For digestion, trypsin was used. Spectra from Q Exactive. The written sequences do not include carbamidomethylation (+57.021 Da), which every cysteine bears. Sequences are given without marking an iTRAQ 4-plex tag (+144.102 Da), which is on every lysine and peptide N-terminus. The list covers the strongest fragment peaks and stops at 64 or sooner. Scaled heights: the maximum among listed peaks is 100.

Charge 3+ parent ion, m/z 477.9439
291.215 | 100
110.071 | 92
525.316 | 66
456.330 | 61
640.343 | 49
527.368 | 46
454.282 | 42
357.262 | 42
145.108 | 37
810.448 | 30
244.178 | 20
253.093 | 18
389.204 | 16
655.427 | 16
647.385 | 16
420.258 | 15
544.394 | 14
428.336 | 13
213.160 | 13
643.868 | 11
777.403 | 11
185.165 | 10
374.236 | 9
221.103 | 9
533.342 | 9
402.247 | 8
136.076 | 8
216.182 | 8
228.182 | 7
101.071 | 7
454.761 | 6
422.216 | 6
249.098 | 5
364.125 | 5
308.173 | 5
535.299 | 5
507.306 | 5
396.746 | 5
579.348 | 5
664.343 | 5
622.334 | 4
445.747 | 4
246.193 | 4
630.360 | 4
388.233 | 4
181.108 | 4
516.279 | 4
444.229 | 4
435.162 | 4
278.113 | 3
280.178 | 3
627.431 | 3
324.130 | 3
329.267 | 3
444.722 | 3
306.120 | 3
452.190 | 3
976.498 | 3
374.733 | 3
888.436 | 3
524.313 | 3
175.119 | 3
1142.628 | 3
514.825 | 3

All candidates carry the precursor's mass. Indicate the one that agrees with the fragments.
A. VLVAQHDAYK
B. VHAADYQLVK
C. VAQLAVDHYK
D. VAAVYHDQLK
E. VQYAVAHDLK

VLVAQHDAYK, labeled A. b and y ions that find a matching peak: 13 for A, 2 for B, 3 for C, 3 for D and 3 for E.

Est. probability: 0.99
Peak identities: 101.071 is imm. Q; 110.071 is imm. H; 136.076 is imm. Y; 145.108 is tag ion; 185.165 is LV-CO internal; 213.160 is LV internal; 216.182 is a1+; 244.178 is b1+; 253.093 is HD internal; 291.215 is y1+; 324.130 is HDA internal; 329.267 is a2+; 357.262 is b2+; 388.233 is b6-NH3++; 389.204 is y5++; 396.746 is b6++; 428.336 is a3+; 444.229 is y6-H2O++; 444.722 is y6-NH3++; 445.747 is b7-NH3++; 452.190 is AQHD internal; 454.282 is y2+; 456.330 is b3+; 507.306 is y3-H2O+; 525.316 is y3+; 527.368 is b4+; 622.334 is y4-H2O+; 627.431 is a5+; 640.343 is y4+; 655.427 is b5+; 777.403 is y5+; 888.436 is y6-NH3+; 976.498 is y7+